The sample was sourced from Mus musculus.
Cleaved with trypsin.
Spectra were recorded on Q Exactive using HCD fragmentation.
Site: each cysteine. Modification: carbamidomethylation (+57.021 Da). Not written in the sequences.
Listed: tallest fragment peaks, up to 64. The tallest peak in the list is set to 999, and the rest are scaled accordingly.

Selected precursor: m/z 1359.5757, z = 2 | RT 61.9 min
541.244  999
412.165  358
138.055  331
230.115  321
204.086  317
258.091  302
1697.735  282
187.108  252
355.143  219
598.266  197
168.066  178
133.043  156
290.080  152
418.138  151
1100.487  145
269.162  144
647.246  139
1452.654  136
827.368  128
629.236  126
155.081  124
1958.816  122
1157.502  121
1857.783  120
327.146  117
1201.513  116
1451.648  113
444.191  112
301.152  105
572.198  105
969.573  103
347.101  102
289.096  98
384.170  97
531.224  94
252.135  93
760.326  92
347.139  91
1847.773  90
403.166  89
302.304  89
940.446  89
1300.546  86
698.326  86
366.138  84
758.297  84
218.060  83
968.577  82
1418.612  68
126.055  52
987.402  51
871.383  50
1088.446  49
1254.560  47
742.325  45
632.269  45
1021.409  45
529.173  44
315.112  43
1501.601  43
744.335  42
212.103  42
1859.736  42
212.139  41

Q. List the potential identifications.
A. TQAGCEITCPVNSHYELCGPPCPA (prob. 99%)

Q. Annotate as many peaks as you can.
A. y5 = 541.244, CGPP internal = 412.165, b2 = 230.115, CP internal = 258.091, y15 = 1697.735, y2 = 187.108, PPC internal = 355.143, y6 = 598.266, immonium C(cam) = 133.043, CE internal = 290.080, AGCE internal = 418.138, b6 = 647.246, b6-H2O = 629.236, GP internal = 155.081, y17 = 1958.816, y16 = 1857.783, y4 = 444.191, b3 = 301.152, GCE internal = 347.101, AGC internal = 289.096, GPP internal = 252.135, b7 = 760.326, y3 = 347.139, b16 = 1847.773, CEI internal = 403.166, y11 = 1300.546, PVNSHY internal = 698.326, y7 = 758.297, GC internal = 218.060, b13 = 1418.612, y8 = 871.383, b7-H2O = 742.325, b9 = 1021.409, CGP internal = 315.112, b2-H2O = 212.103

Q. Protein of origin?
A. Mucin-2 (Fcgbpl1, E9PVG8), residues 1521 to 1544.